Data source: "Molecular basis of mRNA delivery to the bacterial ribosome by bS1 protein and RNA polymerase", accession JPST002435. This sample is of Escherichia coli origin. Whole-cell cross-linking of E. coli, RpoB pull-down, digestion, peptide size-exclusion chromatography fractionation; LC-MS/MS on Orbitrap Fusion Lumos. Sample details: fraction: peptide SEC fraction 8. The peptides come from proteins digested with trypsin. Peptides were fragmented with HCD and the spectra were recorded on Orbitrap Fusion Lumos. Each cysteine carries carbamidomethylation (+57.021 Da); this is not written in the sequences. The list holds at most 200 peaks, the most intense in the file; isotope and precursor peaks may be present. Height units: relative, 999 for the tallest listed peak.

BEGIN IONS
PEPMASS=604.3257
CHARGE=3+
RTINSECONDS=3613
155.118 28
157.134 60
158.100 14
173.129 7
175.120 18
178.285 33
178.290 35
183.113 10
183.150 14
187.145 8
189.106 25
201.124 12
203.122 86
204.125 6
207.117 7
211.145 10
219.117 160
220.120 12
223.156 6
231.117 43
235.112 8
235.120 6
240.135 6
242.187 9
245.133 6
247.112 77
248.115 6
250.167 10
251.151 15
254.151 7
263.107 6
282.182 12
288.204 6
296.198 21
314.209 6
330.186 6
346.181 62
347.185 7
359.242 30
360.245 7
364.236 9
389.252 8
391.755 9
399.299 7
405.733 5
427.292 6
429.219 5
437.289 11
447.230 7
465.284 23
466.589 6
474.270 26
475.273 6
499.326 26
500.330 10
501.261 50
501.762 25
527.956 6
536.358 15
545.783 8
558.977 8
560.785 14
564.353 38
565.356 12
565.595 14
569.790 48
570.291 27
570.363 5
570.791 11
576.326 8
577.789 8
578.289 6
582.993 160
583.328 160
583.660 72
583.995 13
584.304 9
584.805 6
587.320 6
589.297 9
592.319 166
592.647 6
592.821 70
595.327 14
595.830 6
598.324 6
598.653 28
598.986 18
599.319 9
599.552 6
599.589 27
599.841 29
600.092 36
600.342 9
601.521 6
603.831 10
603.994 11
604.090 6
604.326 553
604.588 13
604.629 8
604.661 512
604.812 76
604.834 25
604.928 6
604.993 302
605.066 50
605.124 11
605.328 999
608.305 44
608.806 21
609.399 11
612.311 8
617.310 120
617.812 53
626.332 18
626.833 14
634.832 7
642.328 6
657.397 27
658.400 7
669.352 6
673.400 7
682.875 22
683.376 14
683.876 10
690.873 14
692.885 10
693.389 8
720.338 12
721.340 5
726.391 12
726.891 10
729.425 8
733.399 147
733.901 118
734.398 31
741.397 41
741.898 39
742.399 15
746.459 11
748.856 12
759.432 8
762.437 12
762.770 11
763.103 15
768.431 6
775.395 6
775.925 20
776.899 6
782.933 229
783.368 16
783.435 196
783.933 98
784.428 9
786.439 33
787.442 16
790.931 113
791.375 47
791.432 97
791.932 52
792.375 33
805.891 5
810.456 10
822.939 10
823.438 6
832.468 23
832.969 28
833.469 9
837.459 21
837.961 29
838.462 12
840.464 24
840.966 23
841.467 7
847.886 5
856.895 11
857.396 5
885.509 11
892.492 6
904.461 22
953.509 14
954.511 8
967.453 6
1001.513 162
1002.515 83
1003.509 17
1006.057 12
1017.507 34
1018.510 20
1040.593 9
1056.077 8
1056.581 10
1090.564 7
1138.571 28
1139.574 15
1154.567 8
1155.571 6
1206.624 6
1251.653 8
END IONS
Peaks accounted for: -
Match: no confident match
Measured neutral mass: 1809.955 Da